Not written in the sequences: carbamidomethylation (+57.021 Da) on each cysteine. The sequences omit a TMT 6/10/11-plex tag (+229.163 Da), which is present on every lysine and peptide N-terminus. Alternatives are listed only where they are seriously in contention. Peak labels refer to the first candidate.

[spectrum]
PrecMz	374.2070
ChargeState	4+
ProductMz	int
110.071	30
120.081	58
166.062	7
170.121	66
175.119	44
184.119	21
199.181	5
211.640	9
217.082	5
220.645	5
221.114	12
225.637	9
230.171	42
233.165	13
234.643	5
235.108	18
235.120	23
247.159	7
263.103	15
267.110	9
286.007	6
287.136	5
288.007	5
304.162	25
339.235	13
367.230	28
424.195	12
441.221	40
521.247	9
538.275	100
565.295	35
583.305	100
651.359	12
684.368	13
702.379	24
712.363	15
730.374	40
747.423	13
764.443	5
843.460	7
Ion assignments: 175.12 -> y1; 304.16 -> y2; 441.22 -> y3; 221.11 -> y3^2; 538.28 -> y4; 651.36 -> y5; 764.44 -> y6; 367.23 -> b1; 184.12 -> b1^2; 234.64 -> b2^2; 583.31 -> b3; 730.37 -> b4; 843.46 -> b5; 287.14 -> y2-NH3; 424.20 -> y3-NH3; 521.25 -> y4-NH3; 747.42 -> y6-NH3; 225.64 -> b2-H2O^2; 565.30 -> b3-H2O; 712.36 -> b4-H2O; 339.24 -> a1; 702.38 -> a4; 217.08 -> TD internal; 235.11 -> DF-CO internal; 235.12 -> PH internal; 263.10 -> DF internal; 267.11 -> HE internal; 110.07 -> H immonium; 120.08 -> F immonium; 230.17 -> intact tag
First choice: HTDFLLPHER (99%)
Modified residues: only the fixed ones; Molecular formula: C65[13C]4H105N18[15N]O18; Precursor mass error: -0.0 ppm; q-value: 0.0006; From protein: Zinc finger protein 318 (ZNF318, Q5VUA4); Location: 490-499

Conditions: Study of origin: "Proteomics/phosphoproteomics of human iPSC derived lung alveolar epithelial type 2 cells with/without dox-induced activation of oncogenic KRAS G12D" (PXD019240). The sample was taken from Homo sapiens. Human iPSC-derived alveolar epithelial type 2 cells (iAEC2s) engineered with a doxycycline-inducible oncogenic KRAS G12D cassette were used to model the earliest events of lung adenocarcinoma initiation. Dox-exposed and vehicle-exposed cells were compared by TMT-labelled deep proteomics and phosphoproteomics; all eight samples were pooled in one TMT set, so every run holds both conditions. Conditions of this sample: strain: iPSC line with NKX2-1 GFP and SFTPC tdTomato reporters; material: iPSC-derived alveolar epithelial type 2 cells; genotype: doxycycline-inducible KRAS G12D in AAVS1; extract: whole proteome; tmt mix: doxycycline vs vehicle. The digestion used trypsin. Mass spectrometer used: Q Exactive HF-X. Note that fragments of known charge are reported as if singly charged.